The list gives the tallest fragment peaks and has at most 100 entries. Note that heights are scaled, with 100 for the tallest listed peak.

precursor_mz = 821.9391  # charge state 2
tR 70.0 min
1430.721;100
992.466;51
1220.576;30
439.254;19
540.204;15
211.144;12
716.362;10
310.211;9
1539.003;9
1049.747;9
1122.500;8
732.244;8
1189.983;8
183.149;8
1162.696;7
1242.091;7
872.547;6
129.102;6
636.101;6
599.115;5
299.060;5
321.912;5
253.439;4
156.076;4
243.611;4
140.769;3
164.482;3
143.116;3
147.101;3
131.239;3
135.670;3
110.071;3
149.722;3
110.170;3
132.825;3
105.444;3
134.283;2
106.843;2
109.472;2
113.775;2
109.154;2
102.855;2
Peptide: IVPIVEPEILPDGDH
Estimated confidence: 90%
Theoretical neutral mass: 1641.8614 Da | Precursor error: +1.4 ppm | Share of listed intensity explained: 63% | Order not fixed by the main ion series: I1-V2, V5-E6, P7-L10, P11-D14
Peak labels:
1430.721: y13
992.466: y9
1220.576: y11
439.254: PIVE internal
540.204: y5
211.144: PI internal
310.211: b3
183.149: PI-28 internal
156.076: y1
110.071: imm. H

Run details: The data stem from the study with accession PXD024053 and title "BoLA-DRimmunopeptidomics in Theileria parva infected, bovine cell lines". The specimen is from Bos taurus. Digestion: none; peptides measured without protease treatment.